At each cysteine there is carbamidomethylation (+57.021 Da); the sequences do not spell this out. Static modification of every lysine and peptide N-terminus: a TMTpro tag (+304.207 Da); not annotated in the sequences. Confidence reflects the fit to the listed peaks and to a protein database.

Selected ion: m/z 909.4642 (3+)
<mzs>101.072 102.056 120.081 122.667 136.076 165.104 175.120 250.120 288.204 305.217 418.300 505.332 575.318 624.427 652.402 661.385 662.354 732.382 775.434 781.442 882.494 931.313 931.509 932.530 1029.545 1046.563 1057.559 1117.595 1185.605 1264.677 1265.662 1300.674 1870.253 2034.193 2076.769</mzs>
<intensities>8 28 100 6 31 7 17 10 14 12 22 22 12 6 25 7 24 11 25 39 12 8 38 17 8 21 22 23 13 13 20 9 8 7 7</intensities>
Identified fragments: y_1 +R at 175.120 | y_2 +L at 288.204 | y_5 +SAE at 575.318 | y_6 +S at 662.354 | y_7 +L at 775.434 | y_9 +GV at 931.509 | y_10 +D at 1046.563 | y_11 +A at 1117.595 | y_12 +F at 1264.677 | b_1 +L at 418.300 | b_2 +S at 505.332 | b_3 +F at 652.402 | b_4 +E at 781.442 | b_6 +EF at 1057.559 | b_7 +Q at 1185.605 | imm Q at 101.072 | imm E at 102.056 | imm F at 120.081 | imm Y at 136.076 | whole tag at 305.217
What it could be: {"LSFEEFQNYFADGVLSSAELR": "99%"}
Modified residues: only the fixed ones
Error: +5.4 ppm
Cleavages seen: 15 of 20
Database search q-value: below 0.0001
Protein's organism: Mus musculus
Residues whose order the peaks leave open: E5-F6, N8-Y9, G13-V14, S17-E19

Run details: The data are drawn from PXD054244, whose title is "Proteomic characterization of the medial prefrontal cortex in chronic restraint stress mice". Organism of origin: Mus musculus. Experimental condition: material: medial prefrontal cortex. For digestion, trypsin was used. Source instrument: Orbitrap Fusion Lumos.